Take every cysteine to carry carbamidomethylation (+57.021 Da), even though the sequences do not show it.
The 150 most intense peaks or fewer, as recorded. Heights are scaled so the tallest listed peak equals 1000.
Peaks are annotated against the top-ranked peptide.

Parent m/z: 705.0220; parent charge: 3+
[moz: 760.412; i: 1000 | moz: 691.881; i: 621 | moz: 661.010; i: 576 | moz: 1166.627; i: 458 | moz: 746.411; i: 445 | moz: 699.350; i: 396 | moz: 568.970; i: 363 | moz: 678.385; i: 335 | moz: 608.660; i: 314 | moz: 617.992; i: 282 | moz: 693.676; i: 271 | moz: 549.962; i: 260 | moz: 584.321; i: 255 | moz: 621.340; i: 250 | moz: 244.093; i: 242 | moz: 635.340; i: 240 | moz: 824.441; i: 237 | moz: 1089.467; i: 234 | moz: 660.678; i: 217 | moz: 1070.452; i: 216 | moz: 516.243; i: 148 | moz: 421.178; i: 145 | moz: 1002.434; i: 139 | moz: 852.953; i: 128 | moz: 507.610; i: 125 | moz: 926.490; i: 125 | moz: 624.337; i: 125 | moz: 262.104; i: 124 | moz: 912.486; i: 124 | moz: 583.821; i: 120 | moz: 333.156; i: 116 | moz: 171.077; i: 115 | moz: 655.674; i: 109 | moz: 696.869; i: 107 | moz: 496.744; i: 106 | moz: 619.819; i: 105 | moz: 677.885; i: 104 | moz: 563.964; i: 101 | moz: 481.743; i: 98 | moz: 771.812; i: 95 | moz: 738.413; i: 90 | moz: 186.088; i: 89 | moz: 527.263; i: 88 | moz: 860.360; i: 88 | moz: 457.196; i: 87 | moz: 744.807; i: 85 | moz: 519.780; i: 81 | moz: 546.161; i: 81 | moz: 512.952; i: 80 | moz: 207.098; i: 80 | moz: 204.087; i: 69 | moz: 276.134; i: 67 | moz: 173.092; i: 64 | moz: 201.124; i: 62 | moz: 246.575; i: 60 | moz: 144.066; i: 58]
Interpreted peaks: 244.093: y(2)-18, 262.104: y(2), 333.156: int QGF, 481.743: b(7)(2+), 635.340: b(10)(2+), 691.881: b(11)(2+), 699.350: prec-17(3+), 760.412: b(12)(2+), 824.441: b(13)(2+), 852.953: b(14)(2+), 926.490: b(15)(2+)
Best candidate: KEDRRYNPPIIHQGFQD
Estimated confidence: highly likely, 90%
Mods: none
Chemical formula: C93H141N29O28
Cleavages seen: 7 of 16
Protein: C-C motif chemokine 6 (Ccl6, P27784)
Location: 29-45
Precursor neutral mass: 2112.044 Da
Residues the ladder does not order: K1-N7, P8-I10, Q16-D17

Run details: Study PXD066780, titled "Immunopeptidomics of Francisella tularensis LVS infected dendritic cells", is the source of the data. Keep in mind that nobody digested this sample with a protease before measuring it. Acquisition instrument: Q Exactive.